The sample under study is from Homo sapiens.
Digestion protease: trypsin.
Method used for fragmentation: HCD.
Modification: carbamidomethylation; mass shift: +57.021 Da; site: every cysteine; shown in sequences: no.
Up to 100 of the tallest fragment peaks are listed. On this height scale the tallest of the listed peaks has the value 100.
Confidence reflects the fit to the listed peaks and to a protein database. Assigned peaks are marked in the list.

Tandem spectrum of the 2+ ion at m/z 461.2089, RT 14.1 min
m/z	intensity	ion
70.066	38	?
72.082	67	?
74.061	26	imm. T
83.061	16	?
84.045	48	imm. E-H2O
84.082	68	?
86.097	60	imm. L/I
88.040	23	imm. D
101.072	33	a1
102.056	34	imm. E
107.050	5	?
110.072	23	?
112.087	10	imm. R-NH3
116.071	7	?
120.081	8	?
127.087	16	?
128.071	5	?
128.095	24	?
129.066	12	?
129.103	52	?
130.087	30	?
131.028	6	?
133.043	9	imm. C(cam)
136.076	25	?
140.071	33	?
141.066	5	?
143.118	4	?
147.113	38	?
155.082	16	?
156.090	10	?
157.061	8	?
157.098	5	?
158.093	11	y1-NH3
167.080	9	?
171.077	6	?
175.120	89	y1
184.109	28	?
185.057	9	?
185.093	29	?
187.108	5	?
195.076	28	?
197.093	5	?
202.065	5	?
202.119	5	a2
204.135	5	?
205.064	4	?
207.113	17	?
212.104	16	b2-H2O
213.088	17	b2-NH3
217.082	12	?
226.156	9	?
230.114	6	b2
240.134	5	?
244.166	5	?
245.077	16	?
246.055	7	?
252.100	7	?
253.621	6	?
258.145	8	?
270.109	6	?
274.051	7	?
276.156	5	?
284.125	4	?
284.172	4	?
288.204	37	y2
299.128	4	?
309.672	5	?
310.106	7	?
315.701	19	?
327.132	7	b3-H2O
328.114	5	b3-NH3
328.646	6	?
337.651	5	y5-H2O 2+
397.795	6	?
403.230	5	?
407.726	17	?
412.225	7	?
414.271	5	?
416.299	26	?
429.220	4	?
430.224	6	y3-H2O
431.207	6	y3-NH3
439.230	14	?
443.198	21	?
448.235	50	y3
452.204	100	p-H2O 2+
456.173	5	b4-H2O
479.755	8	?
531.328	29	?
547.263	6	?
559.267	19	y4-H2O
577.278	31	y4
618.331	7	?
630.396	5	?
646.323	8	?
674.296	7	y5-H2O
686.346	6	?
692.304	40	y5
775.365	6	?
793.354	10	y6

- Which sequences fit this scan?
  QTDECIR
Estimated confidence: 0.99
Could also be: none

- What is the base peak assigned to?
  m/z 452.204 is p-H2O 2+: the whole peptide after loss of water.

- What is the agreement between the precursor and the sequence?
  The calculated m/z comes out at 461.2084, for an error of +1.2 ppm.

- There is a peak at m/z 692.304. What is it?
  For m/z 692.304, the assignment is y5: the last 5 residues (DECIR), charge 1+.

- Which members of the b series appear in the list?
  b2.